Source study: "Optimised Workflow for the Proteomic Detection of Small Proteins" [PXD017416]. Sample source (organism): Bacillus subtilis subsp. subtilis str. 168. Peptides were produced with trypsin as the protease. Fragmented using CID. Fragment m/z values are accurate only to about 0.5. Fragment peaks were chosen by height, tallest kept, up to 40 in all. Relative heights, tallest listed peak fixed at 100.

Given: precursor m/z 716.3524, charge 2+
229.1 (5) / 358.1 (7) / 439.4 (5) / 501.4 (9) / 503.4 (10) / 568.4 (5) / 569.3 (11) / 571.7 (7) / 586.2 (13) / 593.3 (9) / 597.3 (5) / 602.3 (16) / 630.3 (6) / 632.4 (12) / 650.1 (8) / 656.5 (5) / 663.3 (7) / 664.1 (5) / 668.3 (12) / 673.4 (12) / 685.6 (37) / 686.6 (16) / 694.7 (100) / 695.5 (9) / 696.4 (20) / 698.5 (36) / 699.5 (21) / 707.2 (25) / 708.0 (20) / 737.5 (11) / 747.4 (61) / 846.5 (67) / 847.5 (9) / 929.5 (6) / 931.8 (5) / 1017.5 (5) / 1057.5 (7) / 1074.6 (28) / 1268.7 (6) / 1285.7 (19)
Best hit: DLEGK(carb)VDEEQVK
Est. probability: 0.90
Also possible: none
Elemental formula: C59H98N16O25
Calculated mass: 1430.6889 Da
Precursor error: +0.9 ppm
Matched intensity: 58%
Taxon: Bacillus subtilis
Precursor neutral mass: 1430.690 Da
Residues the ladder does not order: D1-L2, E9-V11
Peak labels:
* 229.1 = b2
* 358.1 = b3
* 503.4 = y4
* 568.4 = b5-H2O
* 569.3 = b5-NH3
* 586.2 = b5
* 593.3 = y10-H2O(2+)
* 602.3 = y10(2+)
* 632.4 = y5
* 650.1 = y11-H2O(2+)
* 668.3 = b6-NH3
* 685.6 = b6
* 686.6 = b6 iso1
* 707.2 = parent-H2O(2+)
* 747.4 = y6
* 846.5 = y7
* 847.5 = y7 iso1
* 929.5 = b8
* 1017.5 = y8
* 1057.5 = y9-NH3
* 1074.6 = y9
* 1268.7 = b11-NH3
* 1285.7 = b11